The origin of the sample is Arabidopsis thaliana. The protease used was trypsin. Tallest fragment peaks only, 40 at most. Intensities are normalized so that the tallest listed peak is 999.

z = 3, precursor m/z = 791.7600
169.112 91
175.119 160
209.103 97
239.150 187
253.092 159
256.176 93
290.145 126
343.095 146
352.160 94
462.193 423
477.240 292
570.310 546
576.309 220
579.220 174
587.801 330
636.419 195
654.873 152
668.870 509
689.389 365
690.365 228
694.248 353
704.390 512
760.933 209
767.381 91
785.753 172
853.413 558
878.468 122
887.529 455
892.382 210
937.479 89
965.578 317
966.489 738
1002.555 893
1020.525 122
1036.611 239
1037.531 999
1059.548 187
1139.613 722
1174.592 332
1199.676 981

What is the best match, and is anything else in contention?
VRPAVLITDAYHALYTNQTAR [almost certain, 98%]

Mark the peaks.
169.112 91 ?
175.119 160 y1
209.103 97 int HA
239.150 187 b2-NH3
253.092 159 ?
256.176 93 b2
290.145 126 ?
343.095 146 ?
352.160 94 ?
462.193 423 ?
477.240 292 ?
570.310 546 ?
576.309 220 ?
579.220 174 ?
587.801 330 y10++
636.419 195 b6
654.873 152 ?
668.870 509 b12++
689.389 365 ?
690.365 228 ?
694.248 353 ?
704.390 512 b13++
760.933 209 b14++
767.381 91 ?
785.753 172 parent-H2O+++
853.413 558 y7
878.468 122 ?
887.529 455 ?
892.382 210 ?
937.479 89 ?
965.578 317 b9
966.489 738 y8
1002.555 893 ?
1020.525 122 ?
1036.611 239 b10
1037.531 999 y9
1059.548 187 y19++
1139.613 722 ?
1174.592 332 y10
1199.676 981 b11

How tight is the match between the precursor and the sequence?
The mass error is -0.8 ppm, as the calculated m/z is 791.7606.

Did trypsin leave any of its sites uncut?
Zero missed sites.